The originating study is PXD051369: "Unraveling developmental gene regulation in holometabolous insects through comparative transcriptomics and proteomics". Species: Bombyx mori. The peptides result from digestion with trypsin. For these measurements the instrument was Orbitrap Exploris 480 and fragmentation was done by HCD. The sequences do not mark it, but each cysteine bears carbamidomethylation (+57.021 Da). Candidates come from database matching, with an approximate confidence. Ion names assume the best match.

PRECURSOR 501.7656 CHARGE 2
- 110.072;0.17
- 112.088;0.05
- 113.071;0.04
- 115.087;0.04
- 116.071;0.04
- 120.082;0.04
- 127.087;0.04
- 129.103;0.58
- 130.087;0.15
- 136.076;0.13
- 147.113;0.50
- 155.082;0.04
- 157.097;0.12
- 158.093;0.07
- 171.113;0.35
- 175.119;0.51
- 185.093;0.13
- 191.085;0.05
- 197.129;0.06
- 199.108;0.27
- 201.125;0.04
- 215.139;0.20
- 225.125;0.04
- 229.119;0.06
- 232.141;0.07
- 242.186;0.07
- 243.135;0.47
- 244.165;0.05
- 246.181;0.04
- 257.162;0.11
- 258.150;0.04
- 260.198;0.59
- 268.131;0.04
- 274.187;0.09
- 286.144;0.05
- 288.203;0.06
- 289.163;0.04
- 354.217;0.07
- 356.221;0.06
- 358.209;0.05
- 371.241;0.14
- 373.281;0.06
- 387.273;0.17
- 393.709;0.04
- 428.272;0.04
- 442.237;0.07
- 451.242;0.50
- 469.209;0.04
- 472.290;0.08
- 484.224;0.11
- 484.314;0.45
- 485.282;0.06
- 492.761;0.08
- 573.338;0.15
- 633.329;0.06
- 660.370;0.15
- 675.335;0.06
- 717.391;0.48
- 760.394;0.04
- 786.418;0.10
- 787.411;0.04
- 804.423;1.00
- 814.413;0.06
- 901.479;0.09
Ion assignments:
- y(1), 175.119
- y(2), 274.187
- y(3), 371.241
- y(4), 472.290
- y(5), 573.338
- y(6), 660.370
- y(7), 717.391
- y(8), 804.423
- y(9), 901.479
- y(9)++, 451.242
- b(2), 199.108
- b(3), 286.144
- y(1)-NH3, 158.093
- y(2)-NH3, 257.162
- y(3)-NH3, 354.217
- y(8)-H2O, 786.418
- y(8)-H2O++, 393.709
- y(9)-H2O++, 442.237
- b(3)-H2O, 268.131
- a(2), 171.113
- parent-H2O++, 492.761
- internal PS-CO, 157.097
- internal PS, 185.093
- internal PV, 197.129
- immonium R-NH3, 112.088
Potential peptides:
1. TPSGSTTPVR (99%)
Calculated mass: 1001.5142 Da | Error: +2.5 ppm | Backbone bonds with an ion: 9 of 9